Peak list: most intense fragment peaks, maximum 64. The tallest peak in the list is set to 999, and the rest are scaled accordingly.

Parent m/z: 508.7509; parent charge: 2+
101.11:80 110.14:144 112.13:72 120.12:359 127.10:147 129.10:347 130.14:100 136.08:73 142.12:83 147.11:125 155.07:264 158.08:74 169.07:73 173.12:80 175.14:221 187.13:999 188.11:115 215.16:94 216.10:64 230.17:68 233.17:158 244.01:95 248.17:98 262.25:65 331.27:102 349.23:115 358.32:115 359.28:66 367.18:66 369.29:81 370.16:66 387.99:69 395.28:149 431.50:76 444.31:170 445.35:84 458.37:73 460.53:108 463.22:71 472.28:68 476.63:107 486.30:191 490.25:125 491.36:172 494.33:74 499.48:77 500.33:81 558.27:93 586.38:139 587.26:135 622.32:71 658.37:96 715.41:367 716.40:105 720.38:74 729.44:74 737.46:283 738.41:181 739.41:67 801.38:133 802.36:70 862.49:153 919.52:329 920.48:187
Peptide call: PGFGATHSSR
Match confidence: secure
Runners-up: nothing close
Formula: C43H65N15O14 | Calculated monoisotopic mass: 1015.4835 Da | Intensity explained: 39% | Bond coverage: 8 of 9 | Precursor neutral mass: 1015.487 Da
Matched peaks:
101.11 80 unknown
110.14 144 imm H
112.13 72 unknown
120.12 359 imm F
127.10 147 a2+
129.10 347 unknown
130.14 100 unknown
136.08 73 unknown
142.12 83 unknown
147.11 125 unknown
155.07 264 b2+
158.08 74 y1-NH3+
169.07 73 unknown
173.12 80 unknown
175.14 221 y1+
187.13 999 unknown
188.11 115 unknown
215.16 94 unknown
216.10 64 unknown
230.17 68 unknown
233.17 158 unknown
244.01 95 unknown
248.17 98 unknown
262.25 65 y2+
331.27 102 a4+
349.23 115 y3+
358.32 115 y7++
359.28 66 unknown
367.18 66 unknown
369.29 81 unknown
370.16 66 unknown
387.99 69 unknown
395.28 149 unknown
431.50 76 unknown
444.31 170 unknown
445.35 84 unknown
458.37 73 unknown
460.53 108 y9++
463.22 71 unknown
472.28 68 unknown
476.63 107 unknown
486.30 191 y4+
490.25 125 unknown
491.36 172 unknown
494.33 74 unknown
499.48 77 unknown
500.33 81 unknown
558.27 93 unknown
586.38 139 unknown
587.26 135 unknown
622.32 71 unknown
658.37 96 y6+
715.41 367 y7+
716.40 105 y7+ M+1
720.38 74 unknown
729.44 74 unknown
737.46 283 b8-H2O+
738.41 181 unknown
739.41 67 unknown
801.38 133 unknown
802.36 70 unknown
862.49 153 y8+
919.52 329 y9+
920.48 187 y9+ M+1

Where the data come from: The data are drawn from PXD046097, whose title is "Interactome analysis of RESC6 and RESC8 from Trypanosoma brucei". The sample derives from Trypanosoma brucei. Recorded for this sample: strain: procyclic form 29-13; material: mitochondrial extract; extract: streptavidin pulldown of biotinylated proteins; genotype: RESC8-TurboID, RESC14 RNAi. The enzyme used for digestion was trypsin. Instrument = Orbitrap Fusion Lumos; fragmentation = HCD. Expect fragment mass errors of up to 0.5 m/z.